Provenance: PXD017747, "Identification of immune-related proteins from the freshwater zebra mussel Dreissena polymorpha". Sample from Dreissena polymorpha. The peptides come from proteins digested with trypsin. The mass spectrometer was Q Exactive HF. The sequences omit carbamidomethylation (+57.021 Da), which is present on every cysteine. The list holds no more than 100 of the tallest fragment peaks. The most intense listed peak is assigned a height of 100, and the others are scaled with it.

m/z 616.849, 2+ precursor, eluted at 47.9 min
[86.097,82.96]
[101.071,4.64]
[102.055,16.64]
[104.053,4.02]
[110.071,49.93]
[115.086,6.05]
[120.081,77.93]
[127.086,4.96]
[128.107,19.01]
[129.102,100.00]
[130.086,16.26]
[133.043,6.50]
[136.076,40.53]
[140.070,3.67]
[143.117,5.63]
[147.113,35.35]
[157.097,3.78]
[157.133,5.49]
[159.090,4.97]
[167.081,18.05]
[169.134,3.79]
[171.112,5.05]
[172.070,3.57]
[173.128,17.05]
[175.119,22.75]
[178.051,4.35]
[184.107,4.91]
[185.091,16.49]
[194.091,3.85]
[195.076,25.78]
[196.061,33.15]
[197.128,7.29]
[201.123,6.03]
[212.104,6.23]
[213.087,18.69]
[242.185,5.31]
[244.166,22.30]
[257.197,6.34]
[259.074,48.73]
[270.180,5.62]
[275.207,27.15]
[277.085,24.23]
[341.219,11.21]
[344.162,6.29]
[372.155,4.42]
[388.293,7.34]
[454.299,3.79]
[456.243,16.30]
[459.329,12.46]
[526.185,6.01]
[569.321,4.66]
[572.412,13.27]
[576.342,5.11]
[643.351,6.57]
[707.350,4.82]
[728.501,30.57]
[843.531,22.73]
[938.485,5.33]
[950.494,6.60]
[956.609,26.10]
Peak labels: 147.113: y1, 275.207: y2, 388.293: y3, 459.329: y4, 572.412: y5, 728.501: y7, 843.531: y8, 956.609: y9, 277.085: b2, 129.102: y1-H2O, 130.086: y1-NH3, 257.197: y2-H2O, 213.087: b2-CH4SO, 259.074: b2-H2O, 372.155: b3-H2O, 102.055: a1, 270.180: int(GVL), 341.219: int(GVLA), 86.097: immonium L/I, 104.053: immonium M
Candidate: EM[+15.9949]LDGVLAIKK, high, 99%
Mods: oxidation on M2; Formula: C54H97N13O17S; Share of listed intensity explained: 50%; Taxon: Dreissena polymorpha